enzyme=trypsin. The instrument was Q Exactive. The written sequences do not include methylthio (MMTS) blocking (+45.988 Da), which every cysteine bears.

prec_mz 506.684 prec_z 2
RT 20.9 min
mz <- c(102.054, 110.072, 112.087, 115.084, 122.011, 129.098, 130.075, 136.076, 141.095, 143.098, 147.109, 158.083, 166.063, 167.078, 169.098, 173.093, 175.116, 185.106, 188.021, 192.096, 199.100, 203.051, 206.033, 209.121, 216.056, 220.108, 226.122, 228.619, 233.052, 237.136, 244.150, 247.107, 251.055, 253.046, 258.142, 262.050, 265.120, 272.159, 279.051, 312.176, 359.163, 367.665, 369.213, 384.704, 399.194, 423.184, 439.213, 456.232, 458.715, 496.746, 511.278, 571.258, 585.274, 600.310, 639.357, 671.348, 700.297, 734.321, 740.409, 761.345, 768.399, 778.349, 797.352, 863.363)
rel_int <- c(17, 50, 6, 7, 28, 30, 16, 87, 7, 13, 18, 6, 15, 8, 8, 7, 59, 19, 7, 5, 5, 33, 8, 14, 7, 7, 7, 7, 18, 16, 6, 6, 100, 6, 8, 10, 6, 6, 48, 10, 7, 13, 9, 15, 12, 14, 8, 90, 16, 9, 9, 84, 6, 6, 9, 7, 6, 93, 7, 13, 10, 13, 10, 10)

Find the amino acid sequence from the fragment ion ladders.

The precursor has m/z 506.684 and charge 2+, which gives a neutral mass of 1011.353 Da.

Here is the y series, read from the C-terminus and starting from water plus a proton (19.018):
y1 175.116: +156.098 = R
y2 312.176: +137.060 = H
y4 456.232: +144.056 = a gap, perhaps G + S
y5 571.258: +115.026 = D
y6 734.321: +163.063 = Y
y7 863.363: +129.042 = E
Subtracting the last y ion from MH+: 149.00 = C(+45.99)

What the steps support is CEYD(144.056 Da)HR; they leave the rest open.

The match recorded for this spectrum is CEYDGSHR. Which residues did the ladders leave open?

GS accounts for the 144.056 gap (calc. 144.053).
The whole peptide comes to 1011.354 Da, against 1011.353 measured.

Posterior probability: 99%
Peak annotations:
ion	m/z
immonium E	102.05
immonium H	110.07
immonium R-NH3	112.09
a1	122.01
immonium Y	136.08
y1	175.12
y4-NH3++	220.11
y4++	228.62
a2	251.06
y2	312.18
y6++	367.67
y7-H2O++	423.18
y4	456.23
y5	571.26
y6	734.32
y7	863.36